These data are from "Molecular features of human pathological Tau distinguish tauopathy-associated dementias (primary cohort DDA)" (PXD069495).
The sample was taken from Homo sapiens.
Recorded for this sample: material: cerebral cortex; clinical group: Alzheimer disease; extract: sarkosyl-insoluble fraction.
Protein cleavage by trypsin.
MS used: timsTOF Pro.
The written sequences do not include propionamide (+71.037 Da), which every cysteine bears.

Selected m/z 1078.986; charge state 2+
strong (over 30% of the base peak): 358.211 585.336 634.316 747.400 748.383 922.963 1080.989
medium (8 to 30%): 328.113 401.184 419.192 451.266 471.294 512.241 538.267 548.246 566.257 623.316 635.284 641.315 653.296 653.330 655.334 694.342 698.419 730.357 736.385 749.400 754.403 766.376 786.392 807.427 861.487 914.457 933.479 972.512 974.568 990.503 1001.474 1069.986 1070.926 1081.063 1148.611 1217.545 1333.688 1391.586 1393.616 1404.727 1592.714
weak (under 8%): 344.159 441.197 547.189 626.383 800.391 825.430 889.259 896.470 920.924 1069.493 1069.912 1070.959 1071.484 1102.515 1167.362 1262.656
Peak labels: 451.266 is y3, 653.330 is y5, 800.391 is y6, 1001.474 is y8, 1102.515 is y9, 1217.545 is y10, 1391.586 is y11, 419.192 is b4, 566.257 is b5, 653.296 is b6, 766.376 is b7, 401.184 is b4-H2O, 548.246 is b5-H2O, 635.284 is b6-H2O, 538.267 is a5, 1069.986 is p-H2O^2
Proposed sequence: GPYTFSICDTSNFSDYIR (0.99)
Modified residues: only the fixed ones | Formula: C96H137N23O32S | Calculated monoisotopic mass: 2155.9521 Da | Backbone bonds with an ion: 10 of 17 | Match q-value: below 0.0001 | Species: Homo sapiens | Specificity: one end was not made by the enzyme